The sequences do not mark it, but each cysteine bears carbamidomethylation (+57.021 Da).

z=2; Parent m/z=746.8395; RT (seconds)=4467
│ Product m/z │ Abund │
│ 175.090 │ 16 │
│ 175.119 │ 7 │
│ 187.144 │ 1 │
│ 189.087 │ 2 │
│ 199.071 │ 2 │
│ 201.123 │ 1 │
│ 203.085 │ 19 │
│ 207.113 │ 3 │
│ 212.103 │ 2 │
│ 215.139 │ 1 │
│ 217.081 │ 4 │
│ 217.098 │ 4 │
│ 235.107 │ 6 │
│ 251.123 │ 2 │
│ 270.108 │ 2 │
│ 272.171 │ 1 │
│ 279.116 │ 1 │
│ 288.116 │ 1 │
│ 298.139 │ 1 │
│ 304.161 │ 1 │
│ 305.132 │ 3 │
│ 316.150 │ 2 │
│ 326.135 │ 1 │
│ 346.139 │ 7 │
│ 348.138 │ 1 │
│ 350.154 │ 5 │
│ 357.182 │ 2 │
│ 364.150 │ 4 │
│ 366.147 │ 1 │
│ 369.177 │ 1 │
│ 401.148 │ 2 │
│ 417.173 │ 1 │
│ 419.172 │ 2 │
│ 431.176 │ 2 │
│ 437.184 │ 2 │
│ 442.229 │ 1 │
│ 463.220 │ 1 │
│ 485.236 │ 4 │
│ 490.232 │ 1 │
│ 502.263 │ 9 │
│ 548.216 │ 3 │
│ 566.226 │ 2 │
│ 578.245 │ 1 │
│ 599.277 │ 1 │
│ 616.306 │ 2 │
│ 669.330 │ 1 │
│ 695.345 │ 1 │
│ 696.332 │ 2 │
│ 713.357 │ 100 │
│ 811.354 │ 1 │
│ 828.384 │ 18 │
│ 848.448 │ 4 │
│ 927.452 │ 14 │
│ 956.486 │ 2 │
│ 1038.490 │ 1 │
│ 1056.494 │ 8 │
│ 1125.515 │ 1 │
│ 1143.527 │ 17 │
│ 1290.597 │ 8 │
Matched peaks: y1 = 175.119, y2 = 304.161, y4 = 502.263, y5 = 616.306, y6 = 713.357, y6^2 = 357.182, y7 = 828.384, y8 = 927.452, y9 = 1056.494, y10 = 1143.527, y11 = 1290.597, b2 = 203.085, b3 = 350.154, b4 = 437.184, b5 = 566.226, y4-17 = 485.236, y5-17 = 599.277, y6-18 = 695.345, y6-17 = 696.332, y7-17 = 811.354, y9-18 = 1038.490, y10-18 = 1125.515, b4-18 = 419.172, b5-18 = 548.216, a2 = 175.090, int SE-28 = 189.087, int SE-18 = 199.071, int FS-28 = 207.113, int PN = 212.103, int SE = 217.081, int FS-18 = 217.098, int FS = 235.107, int MF-28 = 251.123, int MF = 279.116, int SEV-18 = 298.139, int SEV = 316.150, int FSE-18 = 346.139, int MFS-18 = 348.138, int FSE = 364.150, int MFS = 366.147, int SEVD = 431.176, int FSEV = 463.220
Peptide call: AMFSEVDPNPTER
Est. probability: 99%
Modifications: none; Elemental formula: C63H97N17O23S; Monoisotopic mass: 1491.6664 Da; Precursor mass error: -1.3 ppm; Cleavages seen: 10 of 12; Protein: Alcohol dehydrogenase 2 (SPO2609, Q5LQ86); Position in protein: 64-76; Order taken from the database: A1-M2, P10-T11

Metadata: Organisms in this study: Alteromonas macleodii and Ruegeria pomeroyi DSS-3. The sample: strain: DSS-3; material: cells; medium: glucose + acetate. Digested with trypsin. The instrument was Orbitrap Fusion.